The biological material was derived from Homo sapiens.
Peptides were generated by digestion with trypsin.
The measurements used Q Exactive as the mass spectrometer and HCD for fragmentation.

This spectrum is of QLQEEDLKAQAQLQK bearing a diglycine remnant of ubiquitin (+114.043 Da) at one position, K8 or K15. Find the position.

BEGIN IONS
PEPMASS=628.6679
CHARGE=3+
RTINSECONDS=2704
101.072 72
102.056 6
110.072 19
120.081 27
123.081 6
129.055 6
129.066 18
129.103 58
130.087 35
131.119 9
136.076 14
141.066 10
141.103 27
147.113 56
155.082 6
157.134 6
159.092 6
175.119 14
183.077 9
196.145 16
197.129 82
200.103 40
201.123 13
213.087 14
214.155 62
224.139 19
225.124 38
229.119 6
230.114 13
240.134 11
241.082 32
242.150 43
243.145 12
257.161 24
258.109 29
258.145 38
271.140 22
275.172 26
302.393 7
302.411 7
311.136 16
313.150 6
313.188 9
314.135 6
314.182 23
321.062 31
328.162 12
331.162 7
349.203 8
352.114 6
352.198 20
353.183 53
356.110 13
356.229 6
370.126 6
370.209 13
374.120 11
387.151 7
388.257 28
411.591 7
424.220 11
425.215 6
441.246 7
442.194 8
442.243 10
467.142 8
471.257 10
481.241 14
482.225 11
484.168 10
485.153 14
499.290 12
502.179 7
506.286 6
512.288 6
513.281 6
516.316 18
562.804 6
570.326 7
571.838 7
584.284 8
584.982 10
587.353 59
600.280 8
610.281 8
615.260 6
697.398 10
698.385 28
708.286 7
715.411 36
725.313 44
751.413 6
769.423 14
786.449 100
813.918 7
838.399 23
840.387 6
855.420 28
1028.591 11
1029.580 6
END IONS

The evidence from y1 at 147.113, y5 at 587.353 and y7 at 786.449 fits K8 and not K15. The location is K8: QLQEEDLK[GG]AQAQLQK.

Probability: 99%
Peak annotations: 101.072 [a1], 102.056 [immonium E], 129.103 [y1-H2O], 130.087 [y1-NH3], 147.113 [y1], 200.103 [internal AQ], 201.123 [internal DL-CO], 214.155 [a2], 224.139 [b2-H2O], 225.124 [b2-NH3], 229.119 [internal DL], 230.114 [internal QE-CO], 242.150 [b2], 257.161 [y2-H2O], 258.109 [internal QE], 258.145 [y2-NH3], 271.140 [internal AQA], 275.172 [y2], 313.188 [internal AQL], 314.182 [internal K[GG]A], 328.162 [internal QAQ], 352.198 [b3-H2O], 353.183 [b3-NH3], 356.110 [internal EED-H2O], 356.229 [internal LK[GG]], 370.209 [b3], 374.120 [internal EED], 387.151 [internal QEE], 388.257 [y3], 441.246 [internal QAQL], 442.243 [internal K[GG]AQ], 471.257 [internal DLK[GG]], 481.241 [b4-H2O], 482.225 [b4-NH3], 499.290 [y4-NH3], 502.179 [internal QEED], 506.286 [y8-NH3 2+], 513.281 [internal K[GG]AQA], 516.316 [y4], 570.326 [y5-NH3], 587.353 [y5], 610.281 [b5-H2O], 698.385 [y6-NH3], 715.411 [y6], 725.313 [b6-H2O], 769.423 [y7-NH3], 786.449 [y7], 838.399 [b7-H2O], 1028.591 [y8]